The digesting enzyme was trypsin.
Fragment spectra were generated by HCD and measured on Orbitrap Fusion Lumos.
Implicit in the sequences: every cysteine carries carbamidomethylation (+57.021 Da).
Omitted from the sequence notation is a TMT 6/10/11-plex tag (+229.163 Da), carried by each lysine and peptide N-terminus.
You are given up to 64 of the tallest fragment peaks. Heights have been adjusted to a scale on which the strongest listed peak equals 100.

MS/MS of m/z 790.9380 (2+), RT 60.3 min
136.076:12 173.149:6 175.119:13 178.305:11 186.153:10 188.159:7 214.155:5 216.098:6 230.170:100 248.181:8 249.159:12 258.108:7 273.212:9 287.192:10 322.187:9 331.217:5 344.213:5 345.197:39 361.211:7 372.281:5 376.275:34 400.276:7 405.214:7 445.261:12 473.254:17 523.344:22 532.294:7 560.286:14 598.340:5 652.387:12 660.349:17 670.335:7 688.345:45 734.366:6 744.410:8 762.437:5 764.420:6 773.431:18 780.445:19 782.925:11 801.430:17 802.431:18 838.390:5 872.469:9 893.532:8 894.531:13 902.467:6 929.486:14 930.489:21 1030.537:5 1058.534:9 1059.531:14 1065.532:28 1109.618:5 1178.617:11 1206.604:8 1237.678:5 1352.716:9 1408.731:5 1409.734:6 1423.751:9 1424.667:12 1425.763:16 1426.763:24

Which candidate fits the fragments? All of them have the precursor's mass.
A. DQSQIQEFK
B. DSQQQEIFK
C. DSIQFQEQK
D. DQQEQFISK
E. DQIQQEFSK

Answer: A (DQSQIQEFK). b and y ions that find a matching peak: 12 for A, 7 for B, 2 for C, 3 for D and 3 for E.

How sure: 99%
Assigned peaks:
m/z 376.28: y1
m/z 523.34: y2
m/z 652.39: y3
m/z 780.45: y4
m/z 893.53: y5
m/z 345.20: b1
m/z 473.25: b2
m/z 560.29: b3
m/z 688.35: b4
m/z 801.43: b5
m/z 929.49: b6
m/z 1058.53: b7
m/z 762.44: y4-H2O
m/z 670.34: b4-H2O
m/z 445.26: a2
m/z 532.29: a3
m/z 660.35: a4
m/z 773.43: a5
m/z 1030.54: a7
m/z 230.17: intact tag